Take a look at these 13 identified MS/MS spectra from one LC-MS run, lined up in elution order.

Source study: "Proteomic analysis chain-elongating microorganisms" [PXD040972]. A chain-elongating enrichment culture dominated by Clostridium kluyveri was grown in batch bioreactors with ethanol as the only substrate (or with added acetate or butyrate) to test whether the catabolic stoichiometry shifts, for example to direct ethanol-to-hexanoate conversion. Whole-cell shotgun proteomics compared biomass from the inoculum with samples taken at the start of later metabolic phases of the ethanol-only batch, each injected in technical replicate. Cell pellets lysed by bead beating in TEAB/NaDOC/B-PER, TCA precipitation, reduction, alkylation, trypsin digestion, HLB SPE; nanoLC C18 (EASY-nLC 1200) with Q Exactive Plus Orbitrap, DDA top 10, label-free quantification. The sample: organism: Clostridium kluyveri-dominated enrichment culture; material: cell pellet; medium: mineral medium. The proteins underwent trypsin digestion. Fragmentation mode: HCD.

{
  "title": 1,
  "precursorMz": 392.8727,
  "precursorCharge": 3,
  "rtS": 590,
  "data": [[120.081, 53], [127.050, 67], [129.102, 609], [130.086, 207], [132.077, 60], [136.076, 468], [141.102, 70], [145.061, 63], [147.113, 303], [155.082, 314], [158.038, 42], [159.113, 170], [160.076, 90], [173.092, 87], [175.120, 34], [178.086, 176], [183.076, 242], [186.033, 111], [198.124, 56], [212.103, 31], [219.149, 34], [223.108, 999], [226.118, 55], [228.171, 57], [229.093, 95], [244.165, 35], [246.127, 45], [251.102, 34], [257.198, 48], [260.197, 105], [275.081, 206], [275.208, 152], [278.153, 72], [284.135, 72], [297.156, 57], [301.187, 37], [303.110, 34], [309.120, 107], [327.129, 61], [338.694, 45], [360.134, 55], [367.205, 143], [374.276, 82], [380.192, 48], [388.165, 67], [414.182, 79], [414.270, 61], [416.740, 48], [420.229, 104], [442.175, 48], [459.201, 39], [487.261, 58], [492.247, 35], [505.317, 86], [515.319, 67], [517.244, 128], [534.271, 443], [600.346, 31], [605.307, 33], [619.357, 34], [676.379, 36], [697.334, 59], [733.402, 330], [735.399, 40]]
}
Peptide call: EAGSVGGNMVKK - secure
Mods: none
Theoretical neutral mass: 1175.5969 Da
Intensity explained: 35%
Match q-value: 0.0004
Marked peaks: y1-H2O = 129.102, y7 = 733.402, y1 = 147.113, b2-H2O = 183.076, y1-NH3 = 130.086, y2 = 275.208, y7++ = 367.205, internal GGN = 229.093, a2 = 173.092, y4 = 505.317, y3 = 374.276, b4-H2O = 327.129, internal GGNM = 360.134, y8++ = 416.740, y2-H2O = 257.198, y6++ = 338.694, y6 = 676.379, internal GNM = 303.110, y5 = 619.357

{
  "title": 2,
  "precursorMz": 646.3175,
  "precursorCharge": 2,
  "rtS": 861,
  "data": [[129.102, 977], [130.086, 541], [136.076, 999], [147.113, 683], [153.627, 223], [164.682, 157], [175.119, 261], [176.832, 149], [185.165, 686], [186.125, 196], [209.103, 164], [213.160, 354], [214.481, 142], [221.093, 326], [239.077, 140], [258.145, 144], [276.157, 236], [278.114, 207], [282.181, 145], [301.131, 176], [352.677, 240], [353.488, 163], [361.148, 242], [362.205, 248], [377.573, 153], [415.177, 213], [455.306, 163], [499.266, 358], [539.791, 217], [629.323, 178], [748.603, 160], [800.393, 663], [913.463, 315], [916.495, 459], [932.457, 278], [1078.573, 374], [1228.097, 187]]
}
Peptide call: YGGTITAEHGTGK - secure
Mods: none
Theoretical neutral mass: 1290.6204 Da
Intensity explained: 47%
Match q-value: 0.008
Marked peaks: immonium Y = 136.076, y1-H2O = 129.102, y1 = 147.113, y8 = 800.393, y1-NH3 = 130.086, y5 = 499.266, b2 = 221.093, y4 = 362.205, b4-H2O = 361.148, b3 = 278.114, y2-H2O = 186.125

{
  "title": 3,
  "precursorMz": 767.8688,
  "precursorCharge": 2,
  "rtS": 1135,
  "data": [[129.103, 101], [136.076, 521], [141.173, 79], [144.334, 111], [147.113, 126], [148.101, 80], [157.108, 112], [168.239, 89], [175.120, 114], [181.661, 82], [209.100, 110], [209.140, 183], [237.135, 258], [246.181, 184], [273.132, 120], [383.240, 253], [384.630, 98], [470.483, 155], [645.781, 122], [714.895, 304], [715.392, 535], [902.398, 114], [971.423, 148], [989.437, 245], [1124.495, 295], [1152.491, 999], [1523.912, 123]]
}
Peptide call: RIC[Carbamidomethyl]PSC[Carbamidomethyl]GASYHVK - probable
Mods: carbamidomethylation on C3 and carbamidomethylation on C6
Theoretical neutral mass: 1533.7181 Da
Intensity explained: 61%
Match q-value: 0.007
Marked peaks: b10 = 1152.491, immonium Y = 136.076, a10 = 1124.495, internal HV = 237.135, y3 = 383.240, b9 = 989.437, y2 = 246.181, internal HV-CO = 209.140, b9-H2O = 971.423, y1 = 147.113, b8 = 902.398, y1-H2O = 129.103

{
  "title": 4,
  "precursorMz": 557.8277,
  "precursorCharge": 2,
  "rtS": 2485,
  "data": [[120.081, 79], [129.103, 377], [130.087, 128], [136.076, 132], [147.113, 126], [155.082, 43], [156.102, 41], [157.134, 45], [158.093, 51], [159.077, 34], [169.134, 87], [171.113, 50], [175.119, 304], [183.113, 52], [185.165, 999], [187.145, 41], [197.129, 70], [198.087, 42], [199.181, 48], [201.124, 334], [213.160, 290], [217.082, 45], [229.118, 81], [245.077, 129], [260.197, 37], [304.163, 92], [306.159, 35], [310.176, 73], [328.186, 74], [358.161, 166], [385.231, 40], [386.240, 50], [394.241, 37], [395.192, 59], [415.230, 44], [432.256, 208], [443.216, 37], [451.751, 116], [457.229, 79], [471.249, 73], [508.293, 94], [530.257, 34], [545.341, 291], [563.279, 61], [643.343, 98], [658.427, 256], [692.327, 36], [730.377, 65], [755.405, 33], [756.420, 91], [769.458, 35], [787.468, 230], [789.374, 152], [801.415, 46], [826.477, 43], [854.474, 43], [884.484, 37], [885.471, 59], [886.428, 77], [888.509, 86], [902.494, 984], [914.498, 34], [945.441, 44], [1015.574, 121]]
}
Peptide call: VIDELIKER - secure
Mods: none
Theoretical neutral mass: 1113.6394 Da
Intensity explained: 67%
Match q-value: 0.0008
Marked peaks: a2 = 185.165, y7 = 902.494, internal ID-CO = 201.124, y1 = 175.119, y4 = 545.341, b2 = 213.160, y5 = 658.427, y6 = 787.468, y3 = 432.256, internal IDE = 358.161, internal DE = 245.077, y8 = 1015.574, y7++ = 451.751, y8++ = 508.293, y2 = 304.163, internal ID = 229.118, b4 = 457.229, b3 = 328.186, b3-H2O = 310.176, y7-NH3 = 885.471, y1-NH3 = 158.093, internal DE-CO = 217.082, y3-NH3 = 415.230, y6-H2O++ = 385.231, y7-H2O = 884.484, y6++ = 394.241, y6-H2O = 769.458

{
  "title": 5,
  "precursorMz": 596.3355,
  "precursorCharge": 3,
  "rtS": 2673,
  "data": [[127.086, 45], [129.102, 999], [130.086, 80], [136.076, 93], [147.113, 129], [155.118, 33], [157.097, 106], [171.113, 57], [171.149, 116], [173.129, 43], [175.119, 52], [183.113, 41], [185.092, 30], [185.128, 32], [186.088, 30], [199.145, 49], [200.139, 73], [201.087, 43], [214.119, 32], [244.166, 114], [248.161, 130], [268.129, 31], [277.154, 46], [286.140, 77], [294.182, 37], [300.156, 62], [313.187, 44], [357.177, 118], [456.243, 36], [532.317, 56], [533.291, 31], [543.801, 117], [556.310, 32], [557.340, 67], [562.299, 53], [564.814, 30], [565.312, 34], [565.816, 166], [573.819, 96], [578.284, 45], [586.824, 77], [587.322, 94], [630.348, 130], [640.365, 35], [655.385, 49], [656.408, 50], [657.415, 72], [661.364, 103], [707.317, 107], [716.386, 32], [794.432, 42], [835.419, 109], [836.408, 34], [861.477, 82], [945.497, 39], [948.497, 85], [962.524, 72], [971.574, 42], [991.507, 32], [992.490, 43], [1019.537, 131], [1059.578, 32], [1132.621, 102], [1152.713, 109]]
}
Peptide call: AKGVEAVLAIKENSETK - secure
Mods: none
Theoretical neutral mass: 1785.9836 Da
Intensity explained: 48%
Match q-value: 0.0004
Marked peaks: y1-H2O = 129.102, y9 = 1019.537, y2 = 248.161, y1 = 147.113, internal GVEA = 357.177, y7 = 835.419, y6 = 707.317, y10 = 1132.621, y8 = 948.497, y1-NH3 = 130.086, internal GVE = 286.140, b2 = 200.139, internal VEA = 300.156, b7 = 655.385, y5 = 578.284, y15++ = 794.432, b2-NH3 = 183.113, y13++ = 716.386, b6 = 556.310, internal GVE-H2O = 268.129

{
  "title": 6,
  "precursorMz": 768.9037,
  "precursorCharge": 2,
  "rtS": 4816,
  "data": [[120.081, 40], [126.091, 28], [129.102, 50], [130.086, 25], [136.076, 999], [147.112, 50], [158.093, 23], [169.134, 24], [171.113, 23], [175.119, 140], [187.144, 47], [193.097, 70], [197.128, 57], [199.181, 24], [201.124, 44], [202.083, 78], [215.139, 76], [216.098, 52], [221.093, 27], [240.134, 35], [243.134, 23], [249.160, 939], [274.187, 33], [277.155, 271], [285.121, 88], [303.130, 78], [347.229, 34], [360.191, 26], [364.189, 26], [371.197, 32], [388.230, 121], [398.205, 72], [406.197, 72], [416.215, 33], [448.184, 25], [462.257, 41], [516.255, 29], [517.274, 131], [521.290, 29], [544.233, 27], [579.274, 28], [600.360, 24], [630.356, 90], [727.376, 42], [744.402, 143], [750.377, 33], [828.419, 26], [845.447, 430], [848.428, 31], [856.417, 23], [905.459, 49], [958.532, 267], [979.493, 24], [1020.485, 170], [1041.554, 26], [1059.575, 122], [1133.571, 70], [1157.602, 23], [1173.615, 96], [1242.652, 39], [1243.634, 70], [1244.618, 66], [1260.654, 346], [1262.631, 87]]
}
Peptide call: YLSNTLTNIENVR - secure
Mods: none
Theoretical neutral mass: 1535.7944 Da
Intensity explained: 78%
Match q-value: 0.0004
Marked peaks: immonium Y = 136.076, a2 = 249.160, y7 = 845.447, y11 = 1260.654, b2 = 277.155, y8 = 958.532, y6 = 744.402, y1 = 175.119, y4 = 517.274, y9 = 1059.575, y3 = 388.230, y10 = 1173.615, y5 = 630.356, internal SNT-H2O = 285.121, internal SN = 202.083, internal SNT = 303.130, internal TL = 215.139, y11-NH3 = 1243.634, internal TL-H2O = 197.128, internal NT = 216.098, internal TL-CO = 187.144, internal LS = 201.124, y6-NH3 = 727.376, y11-H2O = 1242.652, internal LSNT = 416.215, y2 = 274.187, y9-H2O++ = 521.290, b5 = 579.274, b3 = 364.189, y7-NH3 = 828.419, internal IE = 243.134, y1-NH3 = 158.093

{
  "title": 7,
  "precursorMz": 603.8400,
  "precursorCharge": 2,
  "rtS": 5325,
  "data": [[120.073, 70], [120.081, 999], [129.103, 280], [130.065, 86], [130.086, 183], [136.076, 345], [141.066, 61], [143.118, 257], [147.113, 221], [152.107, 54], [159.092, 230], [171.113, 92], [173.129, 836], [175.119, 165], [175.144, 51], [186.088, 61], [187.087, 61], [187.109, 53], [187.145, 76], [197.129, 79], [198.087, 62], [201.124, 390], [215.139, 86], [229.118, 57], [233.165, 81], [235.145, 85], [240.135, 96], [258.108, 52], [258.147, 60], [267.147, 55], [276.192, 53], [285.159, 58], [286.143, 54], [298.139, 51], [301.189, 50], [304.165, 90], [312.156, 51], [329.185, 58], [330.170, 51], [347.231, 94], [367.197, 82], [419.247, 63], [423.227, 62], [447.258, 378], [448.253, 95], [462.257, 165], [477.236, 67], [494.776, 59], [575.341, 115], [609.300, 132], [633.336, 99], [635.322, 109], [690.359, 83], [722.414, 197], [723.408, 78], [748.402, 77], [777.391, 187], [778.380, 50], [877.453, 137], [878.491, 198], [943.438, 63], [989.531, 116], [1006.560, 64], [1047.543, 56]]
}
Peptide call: SLQGVFLDTVK - secure
Mods: none
Theoretical neutral mass: 1205.6656 Da
Intensity explained: 48%
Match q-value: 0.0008
Marked peaks: immonium F = 120.081, a2 = 173.129, b2 = 201.124, y1-H2O = 129.103, y1 = 147.113, y6 = 722.414, y1-NH3 = 130.086, y4 = 462.257, y9-NH3 = 989.531, y5 = 575.341, y3 = 347.231, internal GVF = 304.165, internal FLDT = 477.236, y9 = 1006.560, internal QG = 186.088, y9-H2O++ = 494.776, b3 = 329.185, internal LD = 229.118, b3-NH3 = 312.156, a3 = 301.189

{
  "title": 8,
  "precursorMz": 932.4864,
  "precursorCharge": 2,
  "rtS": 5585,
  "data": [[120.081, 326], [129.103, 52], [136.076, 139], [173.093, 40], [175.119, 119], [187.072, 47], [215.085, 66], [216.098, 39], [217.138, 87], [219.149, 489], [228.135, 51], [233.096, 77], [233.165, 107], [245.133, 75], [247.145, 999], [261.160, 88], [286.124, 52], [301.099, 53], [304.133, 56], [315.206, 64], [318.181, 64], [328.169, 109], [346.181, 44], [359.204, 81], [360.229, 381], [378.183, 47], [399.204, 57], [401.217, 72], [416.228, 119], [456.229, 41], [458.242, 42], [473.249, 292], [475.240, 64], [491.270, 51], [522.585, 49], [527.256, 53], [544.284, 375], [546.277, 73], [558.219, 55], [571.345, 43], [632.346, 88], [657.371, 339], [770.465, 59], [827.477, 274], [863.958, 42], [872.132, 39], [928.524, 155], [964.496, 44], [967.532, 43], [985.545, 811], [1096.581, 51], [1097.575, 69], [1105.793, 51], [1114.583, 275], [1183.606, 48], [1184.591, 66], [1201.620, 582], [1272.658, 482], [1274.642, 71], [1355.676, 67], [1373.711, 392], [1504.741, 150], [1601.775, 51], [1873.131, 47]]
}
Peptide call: VFIMTASEGTGIIAGGPSR - secure
Mods: none
Theoretical neutral mass: 1862.9560 Da
Intensity explained: 84%
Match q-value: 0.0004
Marked peaks: b2 = 247.145, y11 = 985.545, y13 = 1201.620, a2 = 219.149, y14 = 1272.658, y15 = 1373.711, b3 = 360.229, y6 = 544.284, y7 = 657.371, immonium F = 120.081, y5 = 473.249, y12 = 1114.583, y9 = 827.477, y10 = 928.524, y16 = 1504.741, y1 = 175.119, y4 = 416.228, internal IMT-H2O = 328.169, internal FI-CO = 233.165, internal FI = 261.160, internal IM-CO = 217.138, y3 = 359.204, internal MT = 233.096, internal IM = 245.133, y13-NH3 = 1184.591, internal MT-H2O = 215.085, y4-NH3 = 399.204, internal MTA = 304.133, y6-NH3 = 527.256, internal MTA-H2O = 286.124, y12-H2O = 1096.581, b4 = 491.270, y13-H2O = 1183.606, internal EG = 187.072, internal IMT = 346.181, y11-H2O = 967.532, internal TA = 173.093, internal GTG = 216.098

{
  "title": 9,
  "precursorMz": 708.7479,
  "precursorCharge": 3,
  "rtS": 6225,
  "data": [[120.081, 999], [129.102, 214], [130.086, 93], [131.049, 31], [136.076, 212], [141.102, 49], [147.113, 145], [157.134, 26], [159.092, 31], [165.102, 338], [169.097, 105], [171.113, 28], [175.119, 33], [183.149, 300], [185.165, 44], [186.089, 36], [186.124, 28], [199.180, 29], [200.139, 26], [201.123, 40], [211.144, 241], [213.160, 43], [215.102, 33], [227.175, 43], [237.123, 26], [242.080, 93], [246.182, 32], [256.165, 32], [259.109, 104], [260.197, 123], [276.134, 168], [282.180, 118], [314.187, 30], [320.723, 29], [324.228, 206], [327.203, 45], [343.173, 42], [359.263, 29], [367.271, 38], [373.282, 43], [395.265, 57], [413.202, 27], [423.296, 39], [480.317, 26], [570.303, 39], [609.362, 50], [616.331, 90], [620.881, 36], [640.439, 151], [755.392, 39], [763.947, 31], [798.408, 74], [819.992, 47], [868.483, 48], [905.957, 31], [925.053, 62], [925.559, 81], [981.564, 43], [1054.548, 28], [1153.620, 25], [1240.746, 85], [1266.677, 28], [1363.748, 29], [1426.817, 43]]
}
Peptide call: FQPILVGEPTKEEAVLILK - probable
Mods: none
Theoretical neutral mass: 2123.2242 Da
Intensity explained: 47%
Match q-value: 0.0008
Marked peaks: immonium F = 120.081, y1-H2O = 129.102, internal PIL = 324.228, b2 = 276.134, y1 = 147.113, y2 = 260.197, b2-NH3 = 259.109, y1-NH3 = 130.086, y11 = 1240.746, y17++ 13C = 925.559, y17++ = 925.053, internal PILVGE = 609.362, y15++ = 819.992, internal PTK = 327.203, y13 = 1426.817, y3 = 373.282, internal PILV = 423.296, y11++ = 620.881, internal PILVG = 480.317

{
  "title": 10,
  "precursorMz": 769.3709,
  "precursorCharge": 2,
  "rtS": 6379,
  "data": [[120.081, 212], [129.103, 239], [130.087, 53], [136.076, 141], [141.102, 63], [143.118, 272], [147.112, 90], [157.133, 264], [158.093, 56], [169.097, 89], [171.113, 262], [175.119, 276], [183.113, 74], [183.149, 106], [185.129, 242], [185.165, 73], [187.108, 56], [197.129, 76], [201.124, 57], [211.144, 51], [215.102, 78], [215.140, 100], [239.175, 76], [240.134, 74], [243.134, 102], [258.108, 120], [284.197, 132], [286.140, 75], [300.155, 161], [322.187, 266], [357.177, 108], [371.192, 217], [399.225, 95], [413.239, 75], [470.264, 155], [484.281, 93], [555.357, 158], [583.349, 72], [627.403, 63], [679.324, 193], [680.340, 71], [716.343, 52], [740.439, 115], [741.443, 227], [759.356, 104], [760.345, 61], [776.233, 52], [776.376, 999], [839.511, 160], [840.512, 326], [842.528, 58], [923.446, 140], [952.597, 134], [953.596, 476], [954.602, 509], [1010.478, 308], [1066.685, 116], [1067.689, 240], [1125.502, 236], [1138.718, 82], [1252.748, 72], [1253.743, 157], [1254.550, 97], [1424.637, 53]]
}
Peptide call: IGLEDSFPPMEFR - secure
Mods: none
Theoretical neutral mass: 1536.7283 Da
Intensity explained: 38%
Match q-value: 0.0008
Marked peaks: y6 = 776.376, y8 = 1010.478, y1 = 175.119, a2 = 143.118, y2 = 322.187, b2 = 171.113, y9 = 1125.502, immonium F = 120.081, y5 = 679.324, internal GLE = 300.155, y7 = 923.446, b3 = 284.197, y6-NH3 = 759.356, y10 = 1254.550, b4 = 413.239, y1-NH3 = 158.093
Probably mixed in: ALVDAIIVNAPIAVR [z=2] - b2 = 185.129, b4 = 399.225, b5 = 470.264, y5 = 555.357, b6 = 583.349, y7 = 740.439, y8 = 839.511, y9 = 952.597

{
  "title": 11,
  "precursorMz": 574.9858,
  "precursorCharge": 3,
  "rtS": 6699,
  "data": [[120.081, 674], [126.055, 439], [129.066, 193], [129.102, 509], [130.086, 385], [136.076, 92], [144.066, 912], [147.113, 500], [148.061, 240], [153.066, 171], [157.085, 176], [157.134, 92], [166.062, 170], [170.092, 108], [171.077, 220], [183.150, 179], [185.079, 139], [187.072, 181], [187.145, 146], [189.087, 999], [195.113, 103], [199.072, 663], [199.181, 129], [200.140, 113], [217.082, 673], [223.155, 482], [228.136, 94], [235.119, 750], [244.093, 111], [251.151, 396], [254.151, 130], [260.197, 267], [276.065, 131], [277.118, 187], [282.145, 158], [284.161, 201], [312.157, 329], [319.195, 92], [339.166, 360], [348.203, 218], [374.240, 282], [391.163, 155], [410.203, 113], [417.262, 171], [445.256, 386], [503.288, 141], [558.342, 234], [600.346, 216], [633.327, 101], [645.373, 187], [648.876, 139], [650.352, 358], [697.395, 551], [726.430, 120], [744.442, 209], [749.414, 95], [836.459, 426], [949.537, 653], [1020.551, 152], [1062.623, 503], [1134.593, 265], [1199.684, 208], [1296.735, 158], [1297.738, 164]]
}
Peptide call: DTLPPHILSVFENLK - secure
Mods: none
Theoretical neutral mass: 1721.9352 Da
Intensity explained: 69%
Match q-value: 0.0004
Marked peaks: a2 = 189.087, internal PH = 235.119, immonium F = 120.081, b2 = 217.082, b2-H2O = 199.072, y8 = 949.537, y12++ = 697.395, y1-H2O = 129.102, y9 = 1062.623, y1 = 147.113, internal HI-CO = 223.155, y7 = 836.459, internal HI = 251.151, internal LPPH = 445.256, y1-NH3 = 130.086, y5 = 650.352, b3-H2O = 312.157, y3 = 374.240, y2 = 260.197, internal PPHIL = 558.342, internal PHI = 348.203, y10++ = 600.346, y10 = 1199.684, internal PPHILS = 645.373, internal FE = 277.118, y11 13C = 1297.738, y11 = 1296.735, internal FEN = 391.163, y4 = 503.288, y11++ = 648.876, internal NL-CO = 200.140, internal EN = 244.093, internal PP = 195.113, y5-NH3 = 633.327, y6 = 749.414, internal NL = 228.136

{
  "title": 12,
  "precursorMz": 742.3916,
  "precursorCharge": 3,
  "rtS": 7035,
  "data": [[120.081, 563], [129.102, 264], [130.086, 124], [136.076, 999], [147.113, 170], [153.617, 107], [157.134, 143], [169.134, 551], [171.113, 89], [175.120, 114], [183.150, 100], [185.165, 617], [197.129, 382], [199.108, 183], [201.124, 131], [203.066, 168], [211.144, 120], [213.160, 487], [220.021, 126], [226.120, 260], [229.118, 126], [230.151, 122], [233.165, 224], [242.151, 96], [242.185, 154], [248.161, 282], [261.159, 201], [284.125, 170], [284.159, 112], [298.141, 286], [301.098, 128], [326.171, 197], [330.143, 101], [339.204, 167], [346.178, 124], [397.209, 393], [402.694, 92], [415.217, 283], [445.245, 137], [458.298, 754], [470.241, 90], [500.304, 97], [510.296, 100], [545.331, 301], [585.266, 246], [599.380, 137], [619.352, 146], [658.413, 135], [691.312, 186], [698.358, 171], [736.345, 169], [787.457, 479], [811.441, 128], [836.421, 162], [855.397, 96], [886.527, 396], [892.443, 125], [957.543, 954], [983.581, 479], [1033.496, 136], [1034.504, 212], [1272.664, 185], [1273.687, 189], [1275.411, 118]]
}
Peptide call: FIQPTFVMDYPVEISPLTK - secure
Mods: none
Theoretical neutral mass: 2224.1490 Da
Intensity explained: 41%
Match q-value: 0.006
Marked peaks: immonium Y = 136.076, y4 = 458.298, immonium F = 120.081, y7 = 787.457, y9 = 983.581, y8 = 886.527, y5 = 545.331, y2 = 248.161, y1-H2O = 129.102, a2 = 233.165, b2 = 261.159, internal PVE = 326.171, internal PTFVMD = 691.312, y1 = 147.113, internal IQP = 339.204, internal PTFV = 445.245, y6 = 658.413, y1-NH3 = 130.086, internal PTF = 346.178, y2-H2O = 230.151

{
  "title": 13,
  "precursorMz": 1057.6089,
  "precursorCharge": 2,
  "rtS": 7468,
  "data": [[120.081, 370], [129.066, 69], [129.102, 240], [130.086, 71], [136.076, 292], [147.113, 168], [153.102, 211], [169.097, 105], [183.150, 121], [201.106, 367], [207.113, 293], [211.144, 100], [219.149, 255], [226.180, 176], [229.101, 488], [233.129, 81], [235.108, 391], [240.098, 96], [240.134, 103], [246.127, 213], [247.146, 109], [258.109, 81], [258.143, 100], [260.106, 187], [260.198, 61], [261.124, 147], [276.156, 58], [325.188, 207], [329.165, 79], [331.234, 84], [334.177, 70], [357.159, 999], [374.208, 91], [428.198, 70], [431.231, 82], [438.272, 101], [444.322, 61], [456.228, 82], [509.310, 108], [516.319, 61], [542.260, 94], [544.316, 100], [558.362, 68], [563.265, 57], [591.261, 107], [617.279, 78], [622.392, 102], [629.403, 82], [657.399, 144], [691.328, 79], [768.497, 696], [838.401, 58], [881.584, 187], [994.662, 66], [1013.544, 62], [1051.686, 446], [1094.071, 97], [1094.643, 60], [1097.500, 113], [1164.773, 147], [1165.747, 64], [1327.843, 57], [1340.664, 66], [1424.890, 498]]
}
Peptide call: AYVPMQPYIGLLPLNIALK - secure
Mods: none
Theoretical neutral mass: 2113.2010 Da
Intensity explained: 57%
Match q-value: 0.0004
Marked peaks: internal PMQ = 357.159, y7 = 768.497, y13 = 1424.890, y10 = 1051.686, b2 = 235.108, a2 = 207.113, immonium Y = 136.076, y1-H2O = 129.102, internal PLN = 325.188, y8 = 881.584, y1 = 147.113, y11 = 1164.773, internal PYIGLL = 657.399, internal PLNIA = 509.310, internal PLNIAL = 622.392, internal LPLN = 438.272, internal PYIGL = 544.316, internal PYI = 374.208, y3 = 331.234, b4 = 431.231, internal VPMQ = 456.228, internal PMQPY = 617.279, y1-NH3 = 130.086, b3 = 334.177, y5 = 558.362, y9 = 994.662, y2 = 260.198, y4 = 444.322, y12 = 1327.843